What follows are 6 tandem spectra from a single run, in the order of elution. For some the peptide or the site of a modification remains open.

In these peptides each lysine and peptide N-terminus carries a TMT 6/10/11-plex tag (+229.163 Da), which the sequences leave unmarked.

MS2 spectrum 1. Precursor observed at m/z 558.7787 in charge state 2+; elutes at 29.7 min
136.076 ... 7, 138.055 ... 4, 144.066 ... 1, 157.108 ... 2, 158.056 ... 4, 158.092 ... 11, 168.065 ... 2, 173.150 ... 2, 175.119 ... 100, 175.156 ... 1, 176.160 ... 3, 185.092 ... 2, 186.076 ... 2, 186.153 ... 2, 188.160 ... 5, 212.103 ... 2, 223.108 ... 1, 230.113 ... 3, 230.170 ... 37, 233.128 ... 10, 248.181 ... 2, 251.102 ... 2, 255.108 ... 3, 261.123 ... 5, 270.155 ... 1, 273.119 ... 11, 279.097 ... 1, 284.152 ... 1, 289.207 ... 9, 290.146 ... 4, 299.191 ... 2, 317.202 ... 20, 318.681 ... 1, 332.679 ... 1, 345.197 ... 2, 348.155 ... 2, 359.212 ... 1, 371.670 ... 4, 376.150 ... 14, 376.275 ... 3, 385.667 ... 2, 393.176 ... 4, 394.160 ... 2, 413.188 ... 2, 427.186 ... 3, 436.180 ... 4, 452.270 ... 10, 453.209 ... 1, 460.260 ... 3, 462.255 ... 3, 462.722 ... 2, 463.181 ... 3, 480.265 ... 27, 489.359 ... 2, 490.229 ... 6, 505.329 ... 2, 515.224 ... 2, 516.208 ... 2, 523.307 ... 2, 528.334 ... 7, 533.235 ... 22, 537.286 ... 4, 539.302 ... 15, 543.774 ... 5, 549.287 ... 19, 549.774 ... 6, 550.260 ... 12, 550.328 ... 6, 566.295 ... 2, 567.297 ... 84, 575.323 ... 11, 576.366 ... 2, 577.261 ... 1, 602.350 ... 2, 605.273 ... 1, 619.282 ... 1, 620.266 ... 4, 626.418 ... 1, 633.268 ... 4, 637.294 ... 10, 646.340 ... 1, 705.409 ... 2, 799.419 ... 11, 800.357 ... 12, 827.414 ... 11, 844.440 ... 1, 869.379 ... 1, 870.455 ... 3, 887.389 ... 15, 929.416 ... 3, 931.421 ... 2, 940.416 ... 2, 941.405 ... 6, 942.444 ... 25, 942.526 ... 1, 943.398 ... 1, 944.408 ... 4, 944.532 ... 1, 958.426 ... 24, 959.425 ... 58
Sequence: SYSPYDR
Conf.: 0.65
Lower-ranked matches: YSSPYDR, 0.10
Explained peaks (best match):
| m/z | ion |
|---|---|
| 136.08 | Y immonium |
| 157.11 | y1-H2O |
| 158.09 | y1-NH3 |
| 175.12 | y1 |
| 185.09 | int. SP |
| 223.11 | int. YS-CO |
| 230.17 | whole tag |
| 233.13 | int. PY-CO |
| 251.10 | int. YS |
| 261.12 | int. PY |
| 273.12 | y2-NH3 |
| 279.10 | int. YD |
| 289.21 | a1 |
| 290.15 | y2 |
| 317.20 | b1 |
| 348.16 | int. YSP |
| 376.15 | int. PYD |
| 436.18 | y3-NH3 |
| 452.27 | a2 |
| 453.21 | y3 |
| 462.26 | b2-H2O |
| 463.18 | int. SPYD |
| 480.27 | b2 |
| 533.24 | y4-NH3 |
| 539.30 | a3 |
| 549.29 | b3-H2O |
| 549.77 | prec-H2O++ |
| 550.26 | y4 |
| 567.30 | b3 |
| 619.28 | y5-H2O |
| 620.27 | y5-NH3 |
| 637.29 | y5 |
| 646.34 | b4-H2O |
| 799.42 | a5 |
| 800.36 | y6 |
| 827.41 | b5 |
| 942.44 | b6 |

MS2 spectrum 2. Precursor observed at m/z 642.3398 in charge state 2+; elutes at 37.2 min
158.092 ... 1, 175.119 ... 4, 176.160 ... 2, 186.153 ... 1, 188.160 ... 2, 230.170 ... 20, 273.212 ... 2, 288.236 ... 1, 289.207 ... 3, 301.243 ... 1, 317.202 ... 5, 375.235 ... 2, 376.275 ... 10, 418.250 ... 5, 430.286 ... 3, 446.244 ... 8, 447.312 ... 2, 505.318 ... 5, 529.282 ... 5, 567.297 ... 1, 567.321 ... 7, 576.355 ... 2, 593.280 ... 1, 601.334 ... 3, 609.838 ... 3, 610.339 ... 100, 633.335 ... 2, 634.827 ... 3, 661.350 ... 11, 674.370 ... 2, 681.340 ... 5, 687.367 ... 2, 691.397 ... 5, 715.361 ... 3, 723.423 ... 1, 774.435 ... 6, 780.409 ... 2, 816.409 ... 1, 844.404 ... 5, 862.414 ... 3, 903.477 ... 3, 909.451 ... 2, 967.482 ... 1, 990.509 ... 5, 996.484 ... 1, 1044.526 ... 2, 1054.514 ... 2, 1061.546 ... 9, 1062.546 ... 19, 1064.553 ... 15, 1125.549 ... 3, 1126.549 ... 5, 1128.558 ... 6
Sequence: SSYNVESLR
Conf.: 0.90
Lower-ranked matches: none
Elemental formula: C52[13C]4H91N14[15N]O19
Precursor error: -5.4 ppm
Cleavages seen: 7 of 8
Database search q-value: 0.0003
Residues the ladder does not order: S2-Y3
Explained peaks:
| m/z | ion |
|---|---|
| 158.09 | y1-NH3 |
| 175.12 | y1 |
| 230.17 | whole tag |
| 289.21 | a1 |
| 317.20 | b1 |
| 375.24 | y3 |
| 567.30 | b3 |
| 633.34 | prec-H2O++ |
| 681.34 | b4 |
| 780.41 | b5 |
| 909.45 | b6 |
| 967.48 | y8 |
| 996.48 | b7 |

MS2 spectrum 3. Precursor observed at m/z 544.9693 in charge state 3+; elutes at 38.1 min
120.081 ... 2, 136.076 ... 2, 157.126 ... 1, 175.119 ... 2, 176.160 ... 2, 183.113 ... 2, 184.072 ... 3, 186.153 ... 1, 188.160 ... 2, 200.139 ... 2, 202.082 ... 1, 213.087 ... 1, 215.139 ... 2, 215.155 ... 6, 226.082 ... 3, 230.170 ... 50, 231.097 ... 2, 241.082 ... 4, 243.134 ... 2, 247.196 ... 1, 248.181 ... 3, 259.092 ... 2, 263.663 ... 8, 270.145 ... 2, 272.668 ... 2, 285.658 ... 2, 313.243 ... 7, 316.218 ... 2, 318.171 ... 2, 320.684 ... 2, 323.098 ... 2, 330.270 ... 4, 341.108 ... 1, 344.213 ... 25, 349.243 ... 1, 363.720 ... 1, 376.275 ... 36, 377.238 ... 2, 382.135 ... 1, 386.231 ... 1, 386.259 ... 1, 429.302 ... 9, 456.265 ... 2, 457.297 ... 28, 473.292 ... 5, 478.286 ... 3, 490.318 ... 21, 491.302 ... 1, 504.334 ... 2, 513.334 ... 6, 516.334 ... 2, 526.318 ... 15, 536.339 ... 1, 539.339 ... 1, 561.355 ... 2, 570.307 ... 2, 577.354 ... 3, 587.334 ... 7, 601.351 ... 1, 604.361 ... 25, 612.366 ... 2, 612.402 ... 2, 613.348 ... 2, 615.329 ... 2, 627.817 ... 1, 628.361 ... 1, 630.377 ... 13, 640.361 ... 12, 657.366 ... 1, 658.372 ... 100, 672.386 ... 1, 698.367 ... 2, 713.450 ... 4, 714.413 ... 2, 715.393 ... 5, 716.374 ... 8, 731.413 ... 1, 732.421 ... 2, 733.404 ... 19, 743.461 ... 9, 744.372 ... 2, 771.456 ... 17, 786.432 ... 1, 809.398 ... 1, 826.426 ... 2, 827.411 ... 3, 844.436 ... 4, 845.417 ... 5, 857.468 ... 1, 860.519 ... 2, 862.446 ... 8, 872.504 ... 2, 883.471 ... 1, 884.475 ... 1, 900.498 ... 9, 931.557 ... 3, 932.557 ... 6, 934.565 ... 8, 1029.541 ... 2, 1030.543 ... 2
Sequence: NISNIEENNK
Conf.: 0.99
Lower-ranked matches: none
Elemental formula: C63[13C]8H119N17[15N]2O24
Precursor error: -1.5 ppm
Cleavages seen: 8 of 9
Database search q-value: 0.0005
Organism: Drosophila melanogaster
Residues the ladder does not order: S3-N4
Explained peaks:
| m/z | ion |
|---|---|
| 184.07 | int. SN-H2O |
| 202.08 | int. SN |
| 215.14 | int. IE-CO |
| 230.17 | whole tag |
| 231.10 | int. EE-CO |
| 241.08 | int. EE-H2O |
| 243.13 | int. IE |
| 259.09 | int. EE |
| 316.22 | a1 |
| 344.21 | b1 |
| 376.28 | y1 |
| 429.30 | a2 |
| 457.30 | b2 |
| 473.29 | y2-NH3 |
| 490.32 | y2 |
| 516.33 | a3 |
| 526.32 | b3-H2O |
| 587.33 | y3-NH3 |
| 604.36 | y3 |
| 630.38 | a4 |
| 640.36 | b4-H2O |
| 658.37 | b4 |
| 715.39 | y4-H2O |
| 716.37 | y4-NH3 |
| 733.40 | y4 |
| 743.46 | a5 |
| 771.46 | b5 |
| 844.44 | y5-H2O |
| 845.42 | y5-NH3 |
| 862.45 | y5 |
| 872.50 | a6 |
| 883.47 | b6-NH3 |
| 884.48 | b6-NH3 iso1 |
| 900.50 | b6 |
| 1029.54 | b7 |
| 1030.54 | b7 iso1 |

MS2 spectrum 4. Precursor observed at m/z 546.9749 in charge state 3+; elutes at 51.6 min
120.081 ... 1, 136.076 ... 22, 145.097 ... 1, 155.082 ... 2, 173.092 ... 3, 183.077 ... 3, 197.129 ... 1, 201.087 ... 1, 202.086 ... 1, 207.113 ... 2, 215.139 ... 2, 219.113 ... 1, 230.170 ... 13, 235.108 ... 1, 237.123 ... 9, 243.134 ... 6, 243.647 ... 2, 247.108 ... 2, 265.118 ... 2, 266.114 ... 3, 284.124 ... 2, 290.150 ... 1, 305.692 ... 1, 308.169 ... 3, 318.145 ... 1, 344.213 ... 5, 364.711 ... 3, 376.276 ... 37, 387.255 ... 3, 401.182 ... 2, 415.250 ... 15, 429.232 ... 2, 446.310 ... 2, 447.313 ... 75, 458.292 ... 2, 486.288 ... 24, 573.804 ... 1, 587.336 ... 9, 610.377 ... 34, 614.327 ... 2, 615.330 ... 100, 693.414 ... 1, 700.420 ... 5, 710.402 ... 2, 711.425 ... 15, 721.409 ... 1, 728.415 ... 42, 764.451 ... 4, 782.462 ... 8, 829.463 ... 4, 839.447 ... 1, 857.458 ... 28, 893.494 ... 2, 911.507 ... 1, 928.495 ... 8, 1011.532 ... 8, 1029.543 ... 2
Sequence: NAAELEATYAK
Conf.: 0.99
Lower-ranked matches: none
Elemental formula: C67[13C]8H121N15[15N]2O23
Precursor error: -0.1 ppm
Cleavages seen: 10 of 10
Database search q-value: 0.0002
Organism: Drosophila melanogaster
Residues the ladder does not order: none
Explained peaks:
| m/z | ion |
|---|---|
| 136.08 | Y immonium |
| 145.10 | int. AT-CO |
| 155.08 | int. AT-H2O |
| 173.09 | int. AT |
| 183.08 | int. AE-H2O |
| 201.09 | int. AE |
| 207.11 | int. YA-CO |
| 215.14 | int. EL-CO |
| 230.17 | whole tag |
| 235.11 | int. YA |
| 237.12 | int. TY-CO |
| 243.13 | int. EL |
| 247.11 | int. TY-H2O |
| 265.12 | int. TY |
| 305.69 | y3++ |
| 344.21 | b1 |
| 376.28 | y1 |
| 387.26 | a2 |
| 415.25 | b2 |
| 447.31 | y2 |
| 458.29 | a3 |
| 486.29 | b3 |
| 587.34 | a4 |
| 610.38 | y3 |
| 615.33 | b4 |
| 693.41 | y4-H2O |
| 700.42 | a5 |
| 710.40 | b5-H2O |
| 711.43 | y4 |
| 728.42 | b5 |
| 764.45 | y5-H2O |
| 782.46 | y5 |
| 829.46 | a6 |
| 839.45 | b6-H2O |
| 857.46 | b6 |
| 893.49 | y6-H2O |
| 911.51 | y6 |
| 928.50 | b7 |
| 1011.53 | b8-H2O |
| 1029.54 | b8 |

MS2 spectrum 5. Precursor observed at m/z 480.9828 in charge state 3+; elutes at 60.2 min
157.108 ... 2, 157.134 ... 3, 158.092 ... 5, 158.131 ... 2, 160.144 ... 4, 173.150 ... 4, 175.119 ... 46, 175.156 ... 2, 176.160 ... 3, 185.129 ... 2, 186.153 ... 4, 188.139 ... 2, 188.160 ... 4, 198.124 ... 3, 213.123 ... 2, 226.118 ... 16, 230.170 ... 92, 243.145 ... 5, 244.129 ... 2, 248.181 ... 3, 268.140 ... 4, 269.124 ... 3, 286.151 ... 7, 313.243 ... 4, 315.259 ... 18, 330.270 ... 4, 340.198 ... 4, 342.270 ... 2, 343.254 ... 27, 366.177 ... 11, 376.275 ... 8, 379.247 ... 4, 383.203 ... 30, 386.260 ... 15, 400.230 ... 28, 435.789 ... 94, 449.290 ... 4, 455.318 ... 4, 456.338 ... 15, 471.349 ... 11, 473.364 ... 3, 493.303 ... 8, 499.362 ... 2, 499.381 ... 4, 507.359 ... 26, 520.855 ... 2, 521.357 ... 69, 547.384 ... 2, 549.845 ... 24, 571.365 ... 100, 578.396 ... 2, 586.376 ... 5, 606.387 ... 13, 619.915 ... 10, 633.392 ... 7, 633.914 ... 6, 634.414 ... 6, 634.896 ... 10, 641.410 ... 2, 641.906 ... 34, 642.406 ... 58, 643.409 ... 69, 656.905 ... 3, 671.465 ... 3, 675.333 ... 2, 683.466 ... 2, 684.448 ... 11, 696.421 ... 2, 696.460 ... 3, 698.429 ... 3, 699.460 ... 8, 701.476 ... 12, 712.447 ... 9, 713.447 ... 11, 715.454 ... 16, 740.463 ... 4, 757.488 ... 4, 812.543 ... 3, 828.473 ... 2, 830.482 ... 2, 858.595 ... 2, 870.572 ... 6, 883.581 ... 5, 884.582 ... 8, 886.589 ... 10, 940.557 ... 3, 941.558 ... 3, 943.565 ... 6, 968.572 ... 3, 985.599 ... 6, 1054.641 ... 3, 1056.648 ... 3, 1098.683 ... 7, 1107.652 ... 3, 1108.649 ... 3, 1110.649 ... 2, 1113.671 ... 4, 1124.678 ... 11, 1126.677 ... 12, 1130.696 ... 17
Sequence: ILDIKPQR
Conf.: 0.99
Lower-ranked matches: none
Elemental formula: C60[13C]8H119N15[15N]2O16
Precursor error: +2.5 ppm
Cleavages seen: 6 of 7
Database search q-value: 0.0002
Organism: Drosophila melanogaster
Residues the ladder does not order: P6-Q7
Explained peaks:
| m/z | ion |
|---|---|
| 157.11 | y1-H2O |
| 158.09 | y1-NH3 |
| 175.12 | y1 |
| 198.12 | int. PQ-CO |
| 226.12 | int. PQ |
| 230.17 | whole tag |
| 286.15 | y2-NH3 |
| 315.26 | a1 |
| 343.25 | b1 |
| 379.25 | y4++ |
| 383.20 | y3-NH3 |
| 400.23 | y3 |
| 435.79 | y5++ |
| 455.32 | int. KP |
| 456.34 | b2 |
| 471.35 | int. IK |
| 493.30 | y6++ |
| 521.36 | b5++ |
| 549.85 | y7++ |
| 571.37 | b3 |
| 586.38 | int. DIK |
| 633.91 | b7++ |
| 634.41 | b7++ iso1 |
| 684.45 | b4 |
| 696.46 | int. IKPQ |
| 699.46 | int. LDIK |
| 740.46 | y4-NH3 |
| 757.49 | y4 |
| 870.57 | y5 |
| 968.57 | y6-NH3 |
| 985.60 | y6 |
| 1098.68 | y7 |

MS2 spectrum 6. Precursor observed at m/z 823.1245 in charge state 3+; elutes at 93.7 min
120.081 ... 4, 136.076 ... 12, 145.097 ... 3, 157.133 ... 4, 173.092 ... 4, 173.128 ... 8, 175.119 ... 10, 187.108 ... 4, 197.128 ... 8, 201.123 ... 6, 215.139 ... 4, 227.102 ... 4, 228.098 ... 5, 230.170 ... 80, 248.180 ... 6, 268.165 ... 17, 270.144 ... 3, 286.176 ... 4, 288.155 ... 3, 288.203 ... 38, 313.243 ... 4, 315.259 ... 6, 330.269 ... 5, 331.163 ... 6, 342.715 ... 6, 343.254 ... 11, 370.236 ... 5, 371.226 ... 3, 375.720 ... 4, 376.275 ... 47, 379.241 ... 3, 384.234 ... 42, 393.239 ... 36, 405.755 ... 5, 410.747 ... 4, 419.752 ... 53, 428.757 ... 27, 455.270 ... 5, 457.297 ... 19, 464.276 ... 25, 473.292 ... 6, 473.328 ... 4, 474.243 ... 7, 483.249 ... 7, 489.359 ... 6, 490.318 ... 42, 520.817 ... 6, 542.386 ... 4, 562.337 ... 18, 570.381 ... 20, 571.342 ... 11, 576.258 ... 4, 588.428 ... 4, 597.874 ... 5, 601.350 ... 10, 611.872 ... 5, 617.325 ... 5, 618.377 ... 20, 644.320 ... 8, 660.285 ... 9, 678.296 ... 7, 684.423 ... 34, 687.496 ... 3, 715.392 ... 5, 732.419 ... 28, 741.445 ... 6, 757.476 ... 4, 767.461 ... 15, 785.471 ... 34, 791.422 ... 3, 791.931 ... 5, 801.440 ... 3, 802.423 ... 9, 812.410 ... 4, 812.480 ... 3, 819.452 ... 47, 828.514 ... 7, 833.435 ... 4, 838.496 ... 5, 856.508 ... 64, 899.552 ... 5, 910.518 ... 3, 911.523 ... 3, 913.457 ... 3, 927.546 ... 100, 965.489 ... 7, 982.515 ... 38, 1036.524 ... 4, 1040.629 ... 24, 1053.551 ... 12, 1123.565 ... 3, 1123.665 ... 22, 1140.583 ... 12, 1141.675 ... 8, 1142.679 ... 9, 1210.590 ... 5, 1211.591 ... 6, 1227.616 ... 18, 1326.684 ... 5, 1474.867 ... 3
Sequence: INLNTAALTVSSAYSNQNK
Conf.: 0.99
Lower-ranked matches: none
Elemental formula: C101[13C]8H181N27[15N]2O35
Precursor error: +1.3 ppm
Cleavages seen: 18 of 18
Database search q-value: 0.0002
Residues the ladder does not order: none
Explained peaks:
| m/z | ion |
|---|---|
| 136.08 | Y immonium |
| 145.10 | int. TA-CO |
| 173.09 | int. TA |
| 173.13 | int. TV-CO |
| 187.11 | int. VS |
| 197.13 | int. LT-H2O |
| 201.12 | int. TV |
| 215.14 | int. LT |
| 230.17 | whole tag |
| 268.17 | int. ALT-H2O |
| 270.14 | int. TVS-H2O |
| 286.18 | int. ALT |
| 288.16 | int. TVS |
| 315.26 | a1 |
| 343.25 | b1 |
| 376.28 | y1 |
| 457.30 | b2 |
| 473.29 | y2-NH3 |
| 483.25 | y6-NH3++ |
| 490.32 | y2 |
| 542.39 | a3 |
| 570.38 | b3 |
| 601.35 | y3-NH3 |
| 618.38 | y3 |
| 684.42 | b4 |
| 715.39 | y4-NH3 |
| 732.42 | y4 |
| 757.48 | a5 |
| 767.46 | b5-H2O |
| 785.47 | b5 |
| 801.44 | y5-H2O |
| 802.42 | y5-NH3 |
| 819.45 | y5 |
| 828.51 | a6 |
| 833.44 | y14-NH3++ |
| 838.50 | b6-H2O |
| 856.51 | b6 |
| 899.55 | a7 |
| 910.52 | b7-NH3 |
| 911.52 | b7-NH3 iso1 |
| 927.55 | b7 |
| 965.49 | y6-NH3 |
| 982.52 | y6 |
| 1036.52 | y7-NH3 |
| 1040.63 | b8 |
| 1053.55 | y7 |
| 1123.57 | y8-NH3 |
| 1123.67 | b9-H2O |
| 1140.58 | y8 |
| 1141.68 | b9 |
| 1142.68 | b9 iso1 |
| 1210.59 | y9-NH3 |
| 1211.59 | y9-NH3 iso1 |
| 1227.62 | y9 |
| 1326.68 | y10 |

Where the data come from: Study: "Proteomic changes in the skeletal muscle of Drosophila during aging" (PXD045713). Organism: Drosophila melanogaster. Conditions of this sample: run type: fraction series; strain: w1118; material: thorax (skeletal muscle), male; mixed conditions: age 1 week and 8 weeks; fraction: 10. Protease: trypsin. Which instrument and fragmentation? Orbitrap Fusion and HCD.